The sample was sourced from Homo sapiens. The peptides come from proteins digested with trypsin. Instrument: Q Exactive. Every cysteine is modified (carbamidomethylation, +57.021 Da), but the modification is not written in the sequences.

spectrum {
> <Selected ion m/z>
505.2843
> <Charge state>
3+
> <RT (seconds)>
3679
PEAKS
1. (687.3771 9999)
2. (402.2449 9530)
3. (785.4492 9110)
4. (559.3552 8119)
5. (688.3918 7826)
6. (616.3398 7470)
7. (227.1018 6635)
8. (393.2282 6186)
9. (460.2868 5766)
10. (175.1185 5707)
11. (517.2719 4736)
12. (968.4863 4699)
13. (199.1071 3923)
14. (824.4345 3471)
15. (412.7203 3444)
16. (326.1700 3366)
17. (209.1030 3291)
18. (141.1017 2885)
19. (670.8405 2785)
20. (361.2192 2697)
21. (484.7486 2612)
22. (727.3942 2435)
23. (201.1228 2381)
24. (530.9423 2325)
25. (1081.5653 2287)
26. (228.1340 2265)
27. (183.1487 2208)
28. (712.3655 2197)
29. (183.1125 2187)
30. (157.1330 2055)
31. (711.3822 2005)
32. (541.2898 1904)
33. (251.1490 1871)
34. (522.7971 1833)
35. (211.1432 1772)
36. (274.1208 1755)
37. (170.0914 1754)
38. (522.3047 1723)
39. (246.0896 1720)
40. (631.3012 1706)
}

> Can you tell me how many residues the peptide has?
13 residues in total.

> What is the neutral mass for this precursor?
Applying (m/z − 1.00728) × 3 yields 1512.831 Da.

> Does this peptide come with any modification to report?
No modification to report.

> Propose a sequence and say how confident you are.
QKFPEVPEVVVSR, near certain, 99%

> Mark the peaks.
mz,ion
785.4492,y7
559.3552,y5
688.3918,y6
393.2282,y7++
460.2868,y4
175.1185,y1
326.1700,PEV internal
361.2192,y3
712.3655,b6-NH3
711.3822,b6-H2O

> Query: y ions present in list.
y1, y3, y4, y5, y6 and y7.

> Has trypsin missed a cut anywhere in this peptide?
1 missed: after K2.

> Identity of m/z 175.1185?
Assignment for m/z 175.1185: y1, i.e. the last residue (R), charge 1+.